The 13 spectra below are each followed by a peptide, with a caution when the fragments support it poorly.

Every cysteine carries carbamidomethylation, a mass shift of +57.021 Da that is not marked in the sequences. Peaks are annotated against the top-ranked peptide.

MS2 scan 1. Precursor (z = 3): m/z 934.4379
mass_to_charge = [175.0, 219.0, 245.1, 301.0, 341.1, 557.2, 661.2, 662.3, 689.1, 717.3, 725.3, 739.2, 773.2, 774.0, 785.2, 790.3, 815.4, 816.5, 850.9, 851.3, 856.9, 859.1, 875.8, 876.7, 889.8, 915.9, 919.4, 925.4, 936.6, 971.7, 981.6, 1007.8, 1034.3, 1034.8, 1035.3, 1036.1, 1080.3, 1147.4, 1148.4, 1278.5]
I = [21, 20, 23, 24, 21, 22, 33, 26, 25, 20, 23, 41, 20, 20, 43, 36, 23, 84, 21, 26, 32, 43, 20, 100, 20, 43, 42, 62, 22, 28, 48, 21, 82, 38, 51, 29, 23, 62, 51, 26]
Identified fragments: y1 175.0, y6 661.2, y7 790.3, y8 919.4, y9 1034.3, y10 1147.4, y11 1278.5, y2-NH3 245.1, y7-NH3 773.2, b16-H2O++ or b16-NH3++ 875.8, y10 M+1 1148.4
Peptide candidates:
#1 ALGQDVTQEITGM[Oxidation]YMIDEEGQITSR (prob. 0.70)
#2 ALGQDVTQEITGMYM[Oxidation]IDEEGQITSR (prob. 0.20)
Species: Trichodesmium erythraeum
Precursor neutral mass: 2800.292 Da

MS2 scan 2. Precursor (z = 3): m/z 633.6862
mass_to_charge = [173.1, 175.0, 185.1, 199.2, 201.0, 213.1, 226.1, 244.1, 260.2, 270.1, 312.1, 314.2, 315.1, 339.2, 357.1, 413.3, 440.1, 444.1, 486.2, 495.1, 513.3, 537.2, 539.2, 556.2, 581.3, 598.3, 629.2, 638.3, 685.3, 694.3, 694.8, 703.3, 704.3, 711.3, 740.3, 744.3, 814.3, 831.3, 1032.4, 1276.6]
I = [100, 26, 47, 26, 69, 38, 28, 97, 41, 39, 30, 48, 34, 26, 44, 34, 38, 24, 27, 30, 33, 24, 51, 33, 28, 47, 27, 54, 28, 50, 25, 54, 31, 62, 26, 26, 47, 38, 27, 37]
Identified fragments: y2 260.2, y6 703.3, y7 831.3, y13++ 694.3, y14++ 744.3, b2 201.0, b3 314.2, b4 413.3, y4-NH3 486.2, a2 173.1, a6 581.3, y6-H2O or y13-H2O++ 685.3, y6 M+1 704.3
Peptide candidates:
#1 SILVVPGDSTVQSIQDLK (prob. 0.90)
Modified residues: none
Error: +0.4 ppm
Species: Trichodesmium erythraeum
Precursor neutral mass: 1898.037 Da

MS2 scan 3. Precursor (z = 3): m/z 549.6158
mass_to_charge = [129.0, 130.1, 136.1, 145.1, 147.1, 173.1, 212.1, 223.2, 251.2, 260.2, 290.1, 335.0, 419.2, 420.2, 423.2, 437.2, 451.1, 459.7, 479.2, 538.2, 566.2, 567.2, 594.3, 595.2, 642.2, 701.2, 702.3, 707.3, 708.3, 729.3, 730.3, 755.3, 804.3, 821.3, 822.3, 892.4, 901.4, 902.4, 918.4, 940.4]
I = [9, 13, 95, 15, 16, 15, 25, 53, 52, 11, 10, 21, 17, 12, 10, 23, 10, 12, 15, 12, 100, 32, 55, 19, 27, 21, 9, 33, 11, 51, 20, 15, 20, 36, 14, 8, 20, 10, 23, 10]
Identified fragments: y1 147.1, y2 260.2, y3 423.2, y3++ 212.1, y5 594.3, y6 707.3, y7 821.3, y8 918.4, y8++ 459.7, y12++ 755.3, b2 251.2, b3 437.2, b4 566.2, b5 729.3, b7 940.4, y1-H2O 129.0, y7-NH3 804.3, y8-NH3 901.4, b3-H2O 419.2, a2 223.2, a4 538.2, a5 701.2, immonium Y 136.1, b4 M+1 567.2, y5 M+1 595.2, y6 M+1 708.3, b5 M+1 730.3, y7 M+1 822.3, y8-NH3 M+1 902.4
Peptide candidates:
#1 HIWEYPNLGNYLK (prob. 0.99)
Modified residues: none
Error: +0.2 ppm
Species: Trichodesmium erythraeum
Precursor neutral mass: 1645.826 Da

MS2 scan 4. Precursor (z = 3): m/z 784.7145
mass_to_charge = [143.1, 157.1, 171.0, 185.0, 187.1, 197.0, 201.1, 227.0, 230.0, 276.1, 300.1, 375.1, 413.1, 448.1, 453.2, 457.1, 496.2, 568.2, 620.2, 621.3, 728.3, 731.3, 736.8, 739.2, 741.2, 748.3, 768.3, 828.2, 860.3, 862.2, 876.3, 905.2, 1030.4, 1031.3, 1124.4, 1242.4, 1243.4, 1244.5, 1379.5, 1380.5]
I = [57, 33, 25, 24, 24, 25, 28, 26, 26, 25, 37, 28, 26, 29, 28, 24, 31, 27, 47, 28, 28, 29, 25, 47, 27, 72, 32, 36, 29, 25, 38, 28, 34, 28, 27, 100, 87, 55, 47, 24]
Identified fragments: y4 496.2, y7 739.2, y10 1030.4, y12 1242.4, y13 1379.5, b2 171.0, b3 300.1, b4 413.1, b8 860.3, y1-H2O 157.1, b6-NH3 568.2, a2 143.1, y10 M+1 1031.3, y12 M+1 1243.4, y13 M+1 1380.5
Peptide candidates:
#1 AVELATQFIHPDGSFGGEYASR (prob. 0.90)
Modified residues: none
Error: +1.5 ppm
Species: Trichodesmium erythraeum
Precursor neutral mass: 2351.122 Da

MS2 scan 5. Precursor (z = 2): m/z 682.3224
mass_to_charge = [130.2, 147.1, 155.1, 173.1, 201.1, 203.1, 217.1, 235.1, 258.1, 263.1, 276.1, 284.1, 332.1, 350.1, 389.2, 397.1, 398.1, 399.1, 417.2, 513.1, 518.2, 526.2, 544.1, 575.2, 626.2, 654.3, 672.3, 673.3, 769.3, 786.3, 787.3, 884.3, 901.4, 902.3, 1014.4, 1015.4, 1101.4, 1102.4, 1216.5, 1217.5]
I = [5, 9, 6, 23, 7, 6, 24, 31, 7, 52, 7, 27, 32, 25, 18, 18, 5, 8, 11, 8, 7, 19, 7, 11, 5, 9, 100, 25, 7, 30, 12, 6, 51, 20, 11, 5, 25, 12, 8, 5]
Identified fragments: y1 147.1, y2 276.1, y3 389.2, y4 518.2, y5 575.2, y6 672.3, y7 786.3, y8 901.4, y9 1014.4, y10 1101.4, y11 1216.5, b2 263.1, b3 350.1, b11 1217.5, y2-H2O 258.1, y6-H2O 654.3, y7-NH3 769.3, y8-NH3 884.3, b3-H2O 332.1, a2 235.1, y7 M+1 787.3, y8 M+1 902.3, y9 M+1 1015.4, y10 M+1 1102.4
Peptide candidates:
#1 FDSIDNPGELEK (prob. 0.99)
Modified residues: none
Error: -0.1 ppm
Species: Trichodesmium erythraeum
Precursor neutral mass: 1362.630 Da

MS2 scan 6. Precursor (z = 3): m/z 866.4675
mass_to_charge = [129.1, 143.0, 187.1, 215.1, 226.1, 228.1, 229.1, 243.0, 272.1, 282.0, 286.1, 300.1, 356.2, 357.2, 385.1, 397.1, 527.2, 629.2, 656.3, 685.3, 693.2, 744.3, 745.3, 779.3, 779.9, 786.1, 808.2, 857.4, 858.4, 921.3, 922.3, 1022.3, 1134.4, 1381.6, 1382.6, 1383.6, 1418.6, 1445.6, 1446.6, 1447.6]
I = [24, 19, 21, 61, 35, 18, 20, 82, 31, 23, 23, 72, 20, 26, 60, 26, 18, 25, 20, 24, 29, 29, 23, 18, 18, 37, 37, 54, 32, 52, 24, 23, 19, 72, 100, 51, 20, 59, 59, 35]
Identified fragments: y5 693.2, y6 808.2, y7 921.3, y9 1134.4, y12 1445.6, b2 243.0, b3 300.1, b3-H2O 282.0, a2 215.1, a3 272.1, a7 656.3, b8-H2O or y13-NH3++ 779.3, y7 M+1 922.3, y12 M+1 1446.6
Peptide candidates:
#1 LEGIDVGLINKPTLNVIDEEM[Oxidation]LR (prob. 0.90)
Modified residues: oxidation on M21
Error: +0.9 ppm
Species: Trichodesmium erythraeum
Precursor neutral mass: 2596.381 Da

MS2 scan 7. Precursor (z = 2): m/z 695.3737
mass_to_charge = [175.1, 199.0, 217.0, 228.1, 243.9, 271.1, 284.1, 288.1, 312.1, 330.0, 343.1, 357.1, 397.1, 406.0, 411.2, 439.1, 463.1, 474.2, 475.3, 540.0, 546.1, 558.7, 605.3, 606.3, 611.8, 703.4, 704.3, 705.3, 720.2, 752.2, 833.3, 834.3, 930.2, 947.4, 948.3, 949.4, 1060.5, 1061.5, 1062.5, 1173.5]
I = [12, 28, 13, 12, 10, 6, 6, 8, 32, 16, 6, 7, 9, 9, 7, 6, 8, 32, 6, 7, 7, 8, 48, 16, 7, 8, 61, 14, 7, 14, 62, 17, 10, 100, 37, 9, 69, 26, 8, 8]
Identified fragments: y1 175.1, y2 288.1, y4 474.2, y5 605.3, y6 704.3, y7 833.3, y8 947.4, y9 1060.5, y10 1173.5, b2 217.0, b3 330.0, y2-NH3 271.1, b2-H2O 199.0, b3-H2O 312.1, b5-NH3 540.0, y4 M+1 475.3, y5 M+1 606.3, y6 M+1 705.3, y7 M+1 834.3, y8 M+1 948.3, y9 M+1 1061.5
Peptide candidates:
#1 ESILNEVMSVIR (prob. 0.99)
Modified residues: none
Error: -0.4 ppm
Species: Trichodesmium erythraeum
Precursor neutral mass: 1388.733 Da

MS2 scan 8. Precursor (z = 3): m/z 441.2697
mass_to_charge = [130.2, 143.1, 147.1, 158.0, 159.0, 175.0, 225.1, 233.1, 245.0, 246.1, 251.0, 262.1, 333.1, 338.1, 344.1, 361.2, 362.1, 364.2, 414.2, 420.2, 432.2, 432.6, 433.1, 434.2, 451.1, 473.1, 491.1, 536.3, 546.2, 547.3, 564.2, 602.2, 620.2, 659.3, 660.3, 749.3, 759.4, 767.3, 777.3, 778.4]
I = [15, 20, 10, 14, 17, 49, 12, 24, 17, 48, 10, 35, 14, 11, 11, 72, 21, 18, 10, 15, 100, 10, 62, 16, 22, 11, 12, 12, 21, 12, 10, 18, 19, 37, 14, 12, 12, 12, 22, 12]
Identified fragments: y1 175.0, y2 262.1, y3 361.2, y4 432.2, y6 602.2, y7 659.3, b3 364.2, b4 451.1, b5 564.2, b8 777.3, y1-NH3 158.0, y2-NH3 245.0, y3-NH3 344.1, y4-H2O 414.2, b5-H2O 546.2, b8-H2O 759.4, a5 536.3, y3 M+1 362.1, y7 M+1 660.3, b8 M+1 778.4
Peptide candidates:
#1 LLHSIVGGIAVSR (prob. 0.99)
Modified residues: none
Error: -0.4 ppm
Species: Trichodesmium erythraeum
Precursor neutral mass: 1320.787 Da

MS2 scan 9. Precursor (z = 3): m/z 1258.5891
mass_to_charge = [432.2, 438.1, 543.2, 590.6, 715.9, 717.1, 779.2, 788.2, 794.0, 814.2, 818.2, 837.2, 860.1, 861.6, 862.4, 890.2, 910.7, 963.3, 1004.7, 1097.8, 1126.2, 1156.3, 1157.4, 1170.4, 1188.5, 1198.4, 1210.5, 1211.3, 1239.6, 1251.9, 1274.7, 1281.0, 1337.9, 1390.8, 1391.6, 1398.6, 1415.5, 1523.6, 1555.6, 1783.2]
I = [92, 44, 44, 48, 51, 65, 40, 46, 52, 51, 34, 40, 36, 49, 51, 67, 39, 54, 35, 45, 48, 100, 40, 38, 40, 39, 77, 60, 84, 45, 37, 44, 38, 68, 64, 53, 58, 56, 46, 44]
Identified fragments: y4 432.2, y12 1398.6, y22++ 1210.5, y23++ 1274.7, b24++ 1188.5
Peptide candidates:
#1 VPEPGSSVDEDGGKPPENVTDIGVLTSYEEEDSIGR (prob. 0.60)
#2 none of these (prob. 0.40)
Precursor neutral mass: 3772.745 Da

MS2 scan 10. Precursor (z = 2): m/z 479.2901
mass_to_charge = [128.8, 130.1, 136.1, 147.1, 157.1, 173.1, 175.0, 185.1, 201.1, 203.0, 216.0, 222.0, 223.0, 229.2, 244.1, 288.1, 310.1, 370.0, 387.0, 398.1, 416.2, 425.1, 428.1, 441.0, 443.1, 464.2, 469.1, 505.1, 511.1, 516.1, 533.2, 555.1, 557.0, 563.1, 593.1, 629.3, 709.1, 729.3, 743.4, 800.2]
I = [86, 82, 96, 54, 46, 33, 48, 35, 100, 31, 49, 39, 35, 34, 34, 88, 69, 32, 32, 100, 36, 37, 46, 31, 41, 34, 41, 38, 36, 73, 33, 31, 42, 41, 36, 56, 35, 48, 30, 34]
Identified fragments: y1 175.0, y2 288.1, y4 516.1, y5 629.3, b2 216.0, y1-H2O 157.1
Peptide candidates:
#1 TNIILDIR (prob. 0.90)
Modified residues: none
Error: +0.2 ppm
Species: Trichodesmium erythraeum
Precursor neutral mass: 956.566 Da

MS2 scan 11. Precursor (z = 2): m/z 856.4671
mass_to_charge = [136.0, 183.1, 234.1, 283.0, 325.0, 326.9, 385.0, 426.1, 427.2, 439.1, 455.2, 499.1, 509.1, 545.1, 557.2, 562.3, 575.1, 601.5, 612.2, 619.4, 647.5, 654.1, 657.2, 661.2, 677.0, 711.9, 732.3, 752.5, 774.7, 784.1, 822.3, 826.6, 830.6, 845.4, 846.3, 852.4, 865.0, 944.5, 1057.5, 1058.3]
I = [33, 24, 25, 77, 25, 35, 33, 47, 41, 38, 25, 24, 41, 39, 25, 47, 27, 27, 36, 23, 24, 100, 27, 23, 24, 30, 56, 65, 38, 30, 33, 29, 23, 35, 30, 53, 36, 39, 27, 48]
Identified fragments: y2 234.1, y5 562.3, y6 661.2, y7 732.3, y8 845.4, y9 944.5, y10 1057.5, b3 426.1, a2 283.0, immonium Y 136.0
Peptide candidates:
#1 FYDQTIVLAVSQLSK (prob. 0.99)
Modified residues: none
Error: +0.2 ppm
Species: Trichodesmium erythraeum
Precursor neutral mass: 1710.920 Da

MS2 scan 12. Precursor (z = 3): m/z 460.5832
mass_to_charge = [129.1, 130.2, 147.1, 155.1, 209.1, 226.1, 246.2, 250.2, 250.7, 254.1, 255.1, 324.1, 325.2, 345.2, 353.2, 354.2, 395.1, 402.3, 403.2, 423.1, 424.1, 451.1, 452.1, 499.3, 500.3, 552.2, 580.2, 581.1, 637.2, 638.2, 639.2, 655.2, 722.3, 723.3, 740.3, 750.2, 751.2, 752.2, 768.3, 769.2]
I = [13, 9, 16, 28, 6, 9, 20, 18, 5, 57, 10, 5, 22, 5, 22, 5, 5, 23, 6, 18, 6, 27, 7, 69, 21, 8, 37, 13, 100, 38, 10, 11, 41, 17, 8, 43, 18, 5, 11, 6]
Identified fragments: y1 147.1, y2 246.2, y3 345.2, y4 402.3, y5 499.3, y5++ 250.2, b6 655.2, b7 768.3, b4-H2O 451.1, b5-H2O 580.2, b6-H2O 637.2, y4 M+1 403.2, b4-H2O M+1 452.1, y5 M+1 500.3, b5-H2O M+1 581.1, b6-H2O M+1 638.2, b7 M+1 769.2
Peptide candidates:
#1 EMAHEGLLPGVVK (prob. 0.99)
Modified residues: none
Error: -0.1 ppm
Species: Trichodesmium erythraeum
Precursor neutral mass: 1378.728 Da

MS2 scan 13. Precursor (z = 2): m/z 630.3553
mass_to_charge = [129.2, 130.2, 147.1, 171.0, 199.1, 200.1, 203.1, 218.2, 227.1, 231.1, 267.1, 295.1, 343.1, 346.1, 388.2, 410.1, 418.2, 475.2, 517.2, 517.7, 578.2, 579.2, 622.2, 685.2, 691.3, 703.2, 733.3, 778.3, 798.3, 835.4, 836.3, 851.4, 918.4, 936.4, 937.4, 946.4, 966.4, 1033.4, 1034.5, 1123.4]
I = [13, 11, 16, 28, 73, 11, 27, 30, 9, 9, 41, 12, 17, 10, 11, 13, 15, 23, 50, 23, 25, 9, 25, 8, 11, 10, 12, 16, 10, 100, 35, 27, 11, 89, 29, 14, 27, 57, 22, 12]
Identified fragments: y1 147.1, y2 218.2, y4 418.2, y5 578.2, y6 691.3, y6++ 346.1, y7 778.3, y8 835.4, y9 936.4, y10 1033.4, y10++ 517.2, b2 227.1, y1-H2O 129.2, y9-H2O 918.4, a2 199.1, y5 M+1 579.2, y8 M+1 836.3, y9 M+1 937.4, y10 M+1 1034.5
Peptide candidates:
#1 LIPTGSICSIAK (prob. 0.99)
Modified residues: only the fixed ones
Error: +0.4 ppm
Species: Trichodesmium erythraeum
Precursor neutral mass: 1258.696 Da

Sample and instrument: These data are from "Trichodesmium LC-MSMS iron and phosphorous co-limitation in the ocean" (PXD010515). The specimen is from Trichodesmium erythraeum IMS101. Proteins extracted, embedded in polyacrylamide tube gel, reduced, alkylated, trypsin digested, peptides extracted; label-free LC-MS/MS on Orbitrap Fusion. Sample conditions: strain: IMS101. The peptides result from digestion with trypsin. Data were collected on Orbitrap Fusion. The fragment scans are low resolution (about ±0.5 m/z).